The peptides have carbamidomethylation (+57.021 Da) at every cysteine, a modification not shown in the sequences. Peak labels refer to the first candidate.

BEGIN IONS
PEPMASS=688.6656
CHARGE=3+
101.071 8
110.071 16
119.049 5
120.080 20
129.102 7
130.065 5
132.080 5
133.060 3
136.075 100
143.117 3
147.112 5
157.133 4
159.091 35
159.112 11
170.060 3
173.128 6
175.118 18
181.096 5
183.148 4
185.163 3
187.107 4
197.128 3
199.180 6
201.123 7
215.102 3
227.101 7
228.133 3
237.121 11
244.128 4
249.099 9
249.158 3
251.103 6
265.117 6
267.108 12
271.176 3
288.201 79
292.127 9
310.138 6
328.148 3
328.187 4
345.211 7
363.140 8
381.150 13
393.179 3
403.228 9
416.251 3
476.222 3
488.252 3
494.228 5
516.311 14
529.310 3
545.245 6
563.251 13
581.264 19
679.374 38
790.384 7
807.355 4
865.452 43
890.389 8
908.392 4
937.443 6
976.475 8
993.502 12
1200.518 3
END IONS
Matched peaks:
175.118	y1 +R
288.201	y2 +L
403.228	y3 +D
516.311	y4 +L
679.374	y5 +Y
865.452	y6 +W
993.502	y7 +Q
267.108	b2 +EH
381.150	b3 +N
494.228	b4 +L
581.264	b5 +S
807.355	b7 +PE
271.176	y2-NH3
976.475	y7-NH3
488.252	y7-H2O++
249.099	b2-H2O
363.140	b3-H2O
476.222	b4-H2O
563.251	b5-H2O
890.389	b8-H2O
173.128	int LS-CO
201.123	int LS
227.101	int PE
228.133	int NL
237.121	int TY-CO
265.117	int TY
292.127	int YQ
310.138	int PET-H2O
328.148	int PET
101.071	Q immonium
110.071	H immonium
136.075	Y immonium
159.091	W immonium
Likeliest peptide: EHNLSPETYQWYLDLR
Certainty: 0.99
PTMs: none | Formula: C94H134N24O29 | Precursor error: +0.1 ppm | Bond coverage: 12 of 15 | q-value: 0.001 | Observed mass: 2062.975 Da

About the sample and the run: Proteins were digested with trypsin. What were the spectra measured on? Q Exactive. The peak lists were processed by MaxQuant, which moves fragments of known charge to their 1+ m/z.